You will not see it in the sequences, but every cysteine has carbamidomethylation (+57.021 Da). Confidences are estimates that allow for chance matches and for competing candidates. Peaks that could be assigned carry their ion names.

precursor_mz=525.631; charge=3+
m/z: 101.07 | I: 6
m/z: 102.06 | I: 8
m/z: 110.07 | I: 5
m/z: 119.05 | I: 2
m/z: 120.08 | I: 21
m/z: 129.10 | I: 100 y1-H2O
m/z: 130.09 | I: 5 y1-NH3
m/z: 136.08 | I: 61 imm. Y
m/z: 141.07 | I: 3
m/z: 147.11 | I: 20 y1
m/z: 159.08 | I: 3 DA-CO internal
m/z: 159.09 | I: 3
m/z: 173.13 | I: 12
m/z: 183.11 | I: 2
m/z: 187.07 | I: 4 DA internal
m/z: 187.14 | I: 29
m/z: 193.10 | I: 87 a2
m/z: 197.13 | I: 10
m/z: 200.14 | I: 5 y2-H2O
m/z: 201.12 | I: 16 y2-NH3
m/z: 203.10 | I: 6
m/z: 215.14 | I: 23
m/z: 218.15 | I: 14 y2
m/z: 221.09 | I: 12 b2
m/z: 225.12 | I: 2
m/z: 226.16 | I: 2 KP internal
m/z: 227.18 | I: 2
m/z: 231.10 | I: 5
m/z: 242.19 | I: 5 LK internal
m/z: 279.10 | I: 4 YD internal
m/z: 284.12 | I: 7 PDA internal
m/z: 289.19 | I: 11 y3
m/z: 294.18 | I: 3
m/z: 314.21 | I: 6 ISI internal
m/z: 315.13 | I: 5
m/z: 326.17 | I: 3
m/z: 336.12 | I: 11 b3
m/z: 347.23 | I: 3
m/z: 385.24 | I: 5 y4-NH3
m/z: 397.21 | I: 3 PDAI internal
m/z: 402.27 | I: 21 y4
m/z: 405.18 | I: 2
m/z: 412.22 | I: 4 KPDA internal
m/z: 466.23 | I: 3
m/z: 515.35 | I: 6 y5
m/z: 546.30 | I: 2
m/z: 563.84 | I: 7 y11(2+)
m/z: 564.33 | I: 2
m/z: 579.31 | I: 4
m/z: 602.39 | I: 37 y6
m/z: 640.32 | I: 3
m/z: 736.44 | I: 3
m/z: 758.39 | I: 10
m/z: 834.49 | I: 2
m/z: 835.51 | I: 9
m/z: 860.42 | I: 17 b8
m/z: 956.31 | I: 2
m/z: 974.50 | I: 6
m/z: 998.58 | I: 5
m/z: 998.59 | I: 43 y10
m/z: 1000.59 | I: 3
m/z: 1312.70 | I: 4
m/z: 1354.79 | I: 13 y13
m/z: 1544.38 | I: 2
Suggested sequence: GYDLKPDAISILAAK
Estimated confidence: 99%
Could also be: none
PTMs: none
Calculated mass: 1573.8716 Da
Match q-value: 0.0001
Protein match: Nebulin isoform X1 (neb, A0AC58GGB3)
Protein positions: 1523-1537
Species: Danio rerio
Observed mass: 1573.871 Da

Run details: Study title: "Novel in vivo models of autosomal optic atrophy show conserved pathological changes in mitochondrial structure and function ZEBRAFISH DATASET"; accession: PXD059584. Origin (species): Danio rerio. The digestion used trypsin. Mass spectrometer: Q Exactive. Fragments with a clear isotope pattern were recalculated as singly charged ions.